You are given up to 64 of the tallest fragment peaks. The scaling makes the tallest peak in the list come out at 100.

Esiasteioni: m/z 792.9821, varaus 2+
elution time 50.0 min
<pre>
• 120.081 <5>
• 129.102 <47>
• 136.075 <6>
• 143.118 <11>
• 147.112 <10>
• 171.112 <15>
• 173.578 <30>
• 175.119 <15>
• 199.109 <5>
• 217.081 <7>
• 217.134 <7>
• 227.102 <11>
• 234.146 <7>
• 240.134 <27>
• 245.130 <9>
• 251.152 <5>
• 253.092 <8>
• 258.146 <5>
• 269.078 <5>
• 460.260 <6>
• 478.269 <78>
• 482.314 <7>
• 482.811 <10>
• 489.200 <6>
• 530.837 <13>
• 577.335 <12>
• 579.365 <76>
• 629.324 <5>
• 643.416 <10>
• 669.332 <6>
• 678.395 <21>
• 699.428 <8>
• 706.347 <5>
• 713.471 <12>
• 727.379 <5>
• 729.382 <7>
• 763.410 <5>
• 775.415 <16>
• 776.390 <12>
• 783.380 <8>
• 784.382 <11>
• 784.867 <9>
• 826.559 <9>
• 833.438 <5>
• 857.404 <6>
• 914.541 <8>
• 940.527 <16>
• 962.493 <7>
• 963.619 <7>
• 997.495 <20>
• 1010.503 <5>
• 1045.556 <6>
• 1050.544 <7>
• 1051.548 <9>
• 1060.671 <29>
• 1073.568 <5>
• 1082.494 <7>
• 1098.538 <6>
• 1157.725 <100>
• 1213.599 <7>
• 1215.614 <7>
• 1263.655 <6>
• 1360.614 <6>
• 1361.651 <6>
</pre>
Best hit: GLEKPPHLAALVLAR
How sure: 0.99
PTMs: none
Molecular formula: C73H125N21O18
Precursor mass error: -0.9 ppm
Intensity explained: 36%
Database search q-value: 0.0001
From protein: N-acylneuraminate cytidylyltransferase (Cmas, Q99KK2)
Annotation: 1157.725 = y11 | 579.365 = y11^2 | 1060.671 = y10 | 171.112 = b2 | 175.119 = y1 | 530.837 = y10^2 | 713.471 = y7 | 143.118 = a2 | 643.416 = y12^2 | 826.559 = y8 | 699.428 = y13-NH3^2 | 482.314 = y9^2 | 963.619 = y9

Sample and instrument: Taxon: Mus musculus. For digestion, trypsin was used. Tandem mass spectra were obtained on Orbitrap Fusion ETD by means of HCD fragmentation.